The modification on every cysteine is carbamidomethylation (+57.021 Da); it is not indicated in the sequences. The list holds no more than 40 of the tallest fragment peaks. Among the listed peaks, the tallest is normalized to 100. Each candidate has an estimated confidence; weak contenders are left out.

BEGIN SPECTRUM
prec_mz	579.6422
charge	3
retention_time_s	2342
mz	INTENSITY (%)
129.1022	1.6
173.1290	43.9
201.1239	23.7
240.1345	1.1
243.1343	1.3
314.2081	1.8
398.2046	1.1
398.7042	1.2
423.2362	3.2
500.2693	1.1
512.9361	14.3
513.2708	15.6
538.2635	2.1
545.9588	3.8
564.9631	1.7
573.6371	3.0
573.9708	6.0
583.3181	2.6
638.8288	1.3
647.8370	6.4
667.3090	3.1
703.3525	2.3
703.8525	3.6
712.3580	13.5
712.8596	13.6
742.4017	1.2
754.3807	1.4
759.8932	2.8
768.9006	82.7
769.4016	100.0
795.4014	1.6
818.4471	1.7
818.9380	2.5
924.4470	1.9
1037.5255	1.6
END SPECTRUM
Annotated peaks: 423.2362 -> y3 +FTR, 538.2635 -> y4 +D, 667.3090 -> y5 +E, 795.4014 -> y6 +K, 398.2046 -> y6 2+, 924.4470 -> y7 +E, 1037.5255 -> y8 +L, 583.3181 -> y9 2+ +K, 647.8370 -> y10 2+ +E, 712.3580 -> y11 2+ +E, 768.9006 -> y12 2+ +L, 512.9361 -> y12 3+, 545.9588 -> y13 3+ +V, 201.1239 -> b2 +TV, 314.2081 -> b3 +L, 638.8288 -> y10-H2O 2+, 703.3525 -> y11-H2O 2+, 703.8525 -> y11-NH3 2+, 759.8932 -> y12-H2O 2+, 173.1290 -> a2, 573.6371 -> precursor-H2O 3+, 573.9708 -> precursor-NH3 3+, 243.1343 -> internal LE, 500.2693 -> internal LEEK, 513.2708 -> y12 3+ isotope, 712.8596 -> y11 2+ isotope, 769.4016 -> y12 2+ isotope
Proposed peptide: TVLEEKLEKEDFTR
ID confidence: very strong
Monoisotopic mass: 1735.8992 Da
Mass error: +3.2 ppm
Matched intensity: 97%
Cleavages seen: 11 of 13
Taxon: Homo sapiens
Measured neutral mass: 1735.905 Da
Order taken from the database: F12-R14

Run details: The sample under study is from Homo sapiens. Protease: trypsin. Dissociation method: HCD.